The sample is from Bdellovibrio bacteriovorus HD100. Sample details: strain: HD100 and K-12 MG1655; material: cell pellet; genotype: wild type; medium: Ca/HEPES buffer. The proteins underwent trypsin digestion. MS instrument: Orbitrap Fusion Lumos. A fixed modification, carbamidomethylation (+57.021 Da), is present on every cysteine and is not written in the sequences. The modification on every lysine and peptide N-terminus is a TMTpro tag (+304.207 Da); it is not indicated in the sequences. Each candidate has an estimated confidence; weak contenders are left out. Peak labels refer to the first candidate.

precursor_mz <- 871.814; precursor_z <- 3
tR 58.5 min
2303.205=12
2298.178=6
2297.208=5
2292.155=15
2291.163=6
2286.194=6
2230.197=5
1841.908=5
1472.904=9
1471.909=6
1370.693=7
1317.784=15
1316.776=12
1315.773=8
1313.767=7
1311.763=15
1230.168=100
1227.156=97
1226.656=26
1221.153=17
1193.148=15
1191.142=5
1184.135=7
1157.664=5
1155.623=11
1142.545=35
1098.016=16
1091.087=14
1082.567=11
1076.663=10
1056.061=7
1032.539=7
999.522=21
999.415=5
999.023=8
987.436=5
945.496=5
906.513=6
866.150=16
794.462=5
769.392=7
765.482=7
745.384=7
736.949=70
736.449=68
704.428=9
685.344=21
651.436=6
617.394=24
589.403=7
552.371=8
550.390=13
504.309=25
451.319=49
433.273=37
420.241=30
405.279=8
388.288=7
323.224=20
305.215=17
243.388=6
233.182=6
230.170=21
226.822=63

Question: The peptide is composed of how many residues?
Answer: Number of residues: 18.

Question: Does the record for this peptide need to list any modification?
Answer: No.

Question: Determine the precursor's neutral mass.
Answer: (m/z − 1.00728) × 3 = 2612.420 Da.

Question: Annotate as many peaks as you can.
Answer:
736.949: y11++ isotope
736.449: y11++
451.319: y1
433.273: b1
1142.545: b7
504.309: b2
617.394: b3
685.344: b9++
305.215: intact tag
866.150: precursor-NH3+++
1091.087: y17++
550.390: y2
1082.567: y17-NH3++
1076.663: y7
704.428: b4
405.279: a1
999.023: y15++
765.482: y4
1032.539: b16++
769.392: b11++
589.403: a3
651.436: y3

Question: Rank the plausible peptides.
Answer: QAISYCDARPAPLTNTVK
Certainty: 99%

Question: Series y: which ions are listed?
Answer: y1, y2, y3, y4, y7, y11, y15 and y17.